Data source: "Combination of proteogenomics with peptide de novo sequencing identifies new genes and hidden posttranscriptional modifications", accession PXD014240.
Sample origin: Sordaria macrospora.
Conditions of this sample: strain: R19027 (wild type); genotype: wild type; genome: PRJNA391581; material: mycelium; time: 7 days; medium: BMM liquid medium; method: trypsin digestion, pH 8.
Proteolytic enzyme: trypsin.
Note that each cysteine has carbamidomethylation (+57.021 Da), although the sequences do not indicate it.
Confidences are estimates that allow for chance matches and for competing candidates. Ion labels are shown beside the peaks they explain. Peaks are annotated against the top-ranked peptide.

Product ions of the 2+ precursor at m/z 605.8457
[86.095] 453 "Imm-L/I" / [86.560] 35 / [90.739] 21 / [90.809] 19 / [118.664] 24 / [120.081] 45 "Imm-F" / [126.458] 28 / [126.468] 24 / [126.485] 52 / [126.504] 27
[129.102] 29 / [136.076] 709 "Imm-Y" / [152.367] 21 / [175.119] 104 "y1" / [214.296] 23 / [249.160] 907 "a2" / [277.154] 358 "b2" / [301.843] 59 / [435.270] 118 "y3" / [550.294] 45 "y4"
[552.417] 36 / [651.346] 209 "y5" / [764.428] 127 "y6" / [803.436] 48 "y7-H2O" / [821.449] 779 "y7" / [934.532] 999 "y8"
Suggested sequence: YLLGLTDLFR, 0.99
Calculated mass: 1209.6758 Da; Bonds covered: 7 of 9; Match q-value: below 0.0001; From protein: Uncharacterized protein (SMACR_06298, A0A8S9A2Y9); Residues: 95-104; Measured neutral mass: 1209.677 Da